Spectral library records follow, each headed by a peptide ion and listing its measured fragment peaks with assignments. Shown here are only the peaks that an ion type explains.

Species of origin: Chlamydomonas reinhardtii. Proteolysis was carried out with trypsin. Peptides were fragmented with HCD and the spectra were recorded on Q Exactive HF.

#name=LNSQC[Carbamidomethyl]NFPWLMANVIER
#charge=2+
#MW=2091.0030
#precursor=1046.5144
158.093	12 = y1-NH3
159.092	13 = W immonium
175.119	72 = y1
228.134	36 = b2
298.142	10 = b3-NH3
397.221	20 = internal PWL
516.317	9 = y4
701.392	16 = y6
832.431	17 = y7
945.519	16 = y8
1228.651	100 = y10
1375.714	14 = y11
1489.784	11 = y12
1649.813	11 = y13
Assignment confidence: 0.99

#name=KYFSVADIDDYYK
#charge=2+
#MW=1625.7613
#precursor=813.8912
120.081	20 = F immonium
129.102	100 = y1-H2O
130.087	14 = y1-NH3
136.076	79 = Y immonium
147.112	22 = y1
264.169	3 = a2
274.154	6 = b2-H2O
275.139	6 = b2-NH3
292.165	8 = b2
310.175	20 = y2
344.146	9 = internal DID
373.172	6 = internal SVAD
415.183	5 = internal ADID
421.222	7 = b3-H2O
473.239	11 = y3
703.293	7 = y5
811.397	5 = b7
931.407	3 = y7
1002.435	5 = y8
Assignment confidence: 0.99